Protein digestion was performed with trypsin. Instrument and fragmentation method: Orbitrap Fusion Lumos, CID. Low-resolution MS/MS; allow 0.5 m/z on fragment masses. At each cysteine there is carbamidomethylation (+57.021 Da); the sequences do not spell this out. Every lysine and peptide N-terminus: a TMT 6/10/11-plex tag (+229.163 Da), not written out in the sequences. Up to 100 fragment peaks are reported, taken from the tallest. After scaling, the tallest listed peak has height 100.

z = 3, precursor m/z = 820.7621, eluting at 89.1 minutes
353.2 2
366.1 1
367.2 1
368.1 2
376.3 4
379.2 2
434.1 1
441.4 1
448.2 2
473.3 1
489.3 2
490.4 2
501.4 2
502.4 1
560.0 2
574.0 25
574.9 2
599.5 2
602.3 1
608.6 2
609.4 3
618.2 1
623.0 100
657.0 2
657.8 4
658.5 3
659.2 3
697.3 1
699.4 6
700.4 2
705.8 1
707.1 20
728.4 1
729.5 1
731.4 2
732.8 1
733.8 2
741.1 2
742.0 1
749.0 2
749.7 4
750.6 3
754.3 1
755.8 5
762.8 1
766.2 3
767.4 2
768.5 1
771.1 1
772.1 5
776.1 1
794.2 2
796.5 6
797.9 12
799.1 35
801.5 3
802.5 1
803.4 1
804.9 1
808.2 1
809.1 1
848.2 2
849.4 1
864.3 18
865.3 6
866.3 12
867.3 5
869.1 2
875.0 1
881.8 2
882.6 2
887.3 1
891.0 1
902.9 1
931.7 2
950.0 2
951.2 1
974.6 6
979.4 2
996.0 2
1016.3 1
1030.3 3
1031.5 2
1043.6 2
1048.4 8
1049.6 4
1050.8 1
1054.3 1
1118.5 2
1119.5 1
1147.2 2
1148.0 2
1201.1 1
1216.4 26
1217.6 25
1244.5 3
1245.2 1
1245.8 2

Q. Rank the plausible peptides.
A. MAS(ph)PPAPSPAPPAIS(ph)PIIK
Confidence: 99%

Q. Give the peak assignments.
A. {"623.0": "y9++", "799.1": "y13++", "1216.4": "b10", "1217.6": "b10 13C", "574.0": "y9-H3PO4++", "707.1": "y11++", "864.3": "b6", "866.3": "y5", "797.9": "b14++", "1048.4": "b8", "699.4": "y4", "865.3": "b6 13C", "867.3": "y5 13C", "376.3": "y1", "1030.3": "b8-H2O", "609.4": "y10-H3PO4++", "1244.5": "y9", "931.7": "y16++", "700.4": "y4 13C", "489.3": "y2", "979.4": "y6", "1118.5": "b10-H3PO4", "749.0": "b14-H3PO4++", "1031.5": "b8-H2O 13C", "1119.5": "b10-H3PO4 13C"}

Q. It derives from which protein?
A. Cdc42 effector protein 1 (CDC42EP1, Q00587), residues 99 to 117.